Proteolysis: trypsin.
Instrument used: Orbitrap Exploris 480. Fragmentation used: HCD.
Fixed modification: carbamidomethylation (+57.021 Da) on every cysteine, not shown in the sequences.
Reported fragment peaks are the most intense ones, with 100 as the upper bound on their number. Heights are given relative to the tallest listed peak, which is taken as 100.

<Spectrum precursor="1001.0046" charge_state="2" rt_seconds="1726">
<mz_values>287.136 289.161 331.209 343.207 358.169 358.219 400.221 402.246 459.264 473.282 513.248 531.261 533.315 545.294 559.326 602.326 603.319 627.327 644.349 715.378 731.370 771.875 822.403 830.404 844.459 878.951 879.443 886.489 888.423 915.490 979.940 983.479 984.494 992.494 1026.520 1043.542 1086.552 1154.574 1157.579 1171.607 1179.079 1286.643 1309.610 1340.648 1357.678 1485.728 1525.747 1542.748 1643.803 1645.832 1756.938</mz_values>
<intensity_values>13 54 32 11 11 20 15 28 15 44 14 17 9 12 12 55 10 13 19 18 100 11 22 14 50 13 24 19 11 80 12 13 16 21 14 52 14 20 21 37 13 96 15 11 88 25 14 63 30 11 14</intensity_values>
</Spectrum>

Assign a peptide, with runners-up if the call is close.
{"IMLTGQADQQAIEEAINR": "very high"}

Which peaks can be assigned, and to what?
289.161,y2
402.246,y3
473.282,y4
602.326,y5
731.370,y6
844.459,y7
915.490,y8
1043.542,y9
1171.607,y10
1286.643,y11
1357.678,y12
1485.728,y13
1542.748,y14
771.875,y14 2+
1643.803,y15
822.403,y15 2+
878.951,y16 2+
358.219,b3
459.264,b4
644.349,b6
715.378,b7
830.404,b8
1157.579,b11
1026.520,y9-NH3
1154.574,y10-NH3
1340.648,y12-NH3
1525.747,y14-NH3
627.327,b6-NH3
992.494,parent-NH3 2+
287.136,int(TGQ)
358.169,int(TGQA)
400.221,int(LTGQ)

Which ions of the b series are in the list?
b3, b4, b6, b7, b8 and b11.